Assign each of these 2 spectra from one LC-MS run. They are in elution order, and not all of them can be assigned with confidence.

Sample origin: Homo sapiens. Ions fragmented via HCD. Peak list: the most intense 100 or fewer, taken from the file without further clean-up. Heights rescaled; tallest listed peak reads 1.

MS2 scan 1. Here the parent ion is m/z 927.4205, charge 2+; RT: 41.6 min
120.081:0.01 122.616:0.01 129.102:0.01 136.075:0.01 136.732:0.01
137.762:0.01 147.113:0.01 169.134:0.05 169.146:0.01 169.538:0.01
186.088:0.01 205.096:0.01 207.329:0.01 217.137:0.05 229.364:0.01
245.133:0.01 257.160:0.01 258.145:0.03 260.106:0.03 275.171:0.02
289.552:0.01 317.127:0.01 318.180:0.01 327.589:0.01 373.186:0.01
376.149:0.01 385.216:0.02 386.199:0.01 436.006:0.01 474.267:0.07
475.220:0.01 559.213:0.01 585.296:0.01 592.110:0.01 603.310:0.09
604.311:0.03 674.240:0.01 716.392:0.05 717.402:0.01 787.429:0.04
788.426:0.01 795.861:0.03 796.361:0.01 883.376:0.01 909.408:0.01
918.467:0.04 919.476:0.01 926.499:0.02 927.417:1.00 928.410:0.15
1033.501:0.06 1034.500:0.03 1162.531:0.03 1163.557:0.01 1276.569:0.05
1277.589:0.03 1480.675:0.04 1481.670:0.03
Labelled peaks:
147.113: y(1)
275.171: y(2)
474.267: y(4)
603.310: y(5)
716.392: y(6)
787.429: y(7)
918.467: y(8)
1033.501: y(9)
1162.531: y(10)
1276.569: y(11)
1480.675: y(13)
245.133: b(2)
373.186: b(3)
129.102: y(1)-18
257.160: y(2)-18
258.145: y(2)-17
385.216: y(3)-18
386.199: y(3)-17
585.296: y(5)-18
795.861: y(14)-18^2+
217.137: a(2)
186.088: internal QG
205.096: internal GF
260.106: internal MQ
317.127: internal MQG
120.081: immonium F
604.311: y(5) isotope
717.402: y(6) isotope
788.426: y(7) isotope
796.361: y(14)-18^2+ isotope
919.476: y(8) isotope
1034.500: y(9) isotope
1481.670: y(13) isotope
Potential peptides: {"LMQGFNEDMAIEAQQK with an M+1 precursor": "50%", "LMQ[+0.9840]GFNEDMAIEAQQK": "40%"}
The 1 Da shift has two readings: isotope or deamidation.

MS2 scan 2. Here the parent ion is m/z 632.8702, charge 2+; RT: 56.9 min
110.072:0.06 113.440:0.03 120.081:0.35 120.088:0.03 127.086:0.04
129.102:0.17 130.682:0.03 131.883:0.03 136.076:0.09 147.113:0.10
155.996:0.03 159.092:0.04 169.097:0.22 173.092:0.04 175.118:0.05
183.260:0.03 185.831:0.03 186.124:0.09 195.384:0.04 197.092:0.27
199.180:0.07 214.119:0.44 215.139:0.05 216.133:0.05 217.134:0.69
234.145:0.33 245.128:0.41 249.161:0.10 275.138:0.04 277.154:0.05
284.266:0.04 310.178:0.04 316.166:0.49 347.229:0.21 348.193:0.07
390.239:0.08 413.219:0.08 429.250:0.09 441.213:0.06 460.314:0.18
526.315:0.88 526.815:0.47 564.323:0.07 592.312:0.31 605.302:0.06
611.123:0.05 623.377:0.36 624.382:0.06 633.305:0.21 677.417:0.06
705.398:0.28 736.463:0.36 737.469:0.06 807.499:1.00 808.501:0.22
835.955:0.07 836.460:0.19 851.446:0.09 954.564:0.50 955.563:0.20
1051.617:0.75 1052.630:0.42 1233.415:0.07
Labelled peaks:
147.113: y(1)
234.145: y(2)
347.229: y(3)
460.314: y(4)
623.377: y(5)
736.463: y(6)
807.499: y(7)
954.564: y(8)
1051.617: y(9)
526.315: y(9)^2+
214.119: b(2)
129.102: y(1)-18
216.133: y(2)-18
197.092: b(2)-17
441.213: b(4)-17
186.124: a(2)
217.134: internal PF-28
245.128: internal PF
249.161: internal LY-28
277.154: internal LY
316.166: internal PFA
348.193: internal ALY
390.239: internal LYL
429.250: internal PFAL
592.312: internal PFALY
705.398: internal PFALYL
120.081: immonium F
136.076: immonium Y
526.815: y(9)^2+ isotope
624.382: y(5) isotope
737.469: y(6) isotope
808.501: y(7) isotope
955.563: y(8) isotope
Potential peptides: {"VNPFALYLLSK": "99%"}
Calculated monoisotopic mass: 1263.7227 Da | Error: +2.5 ppm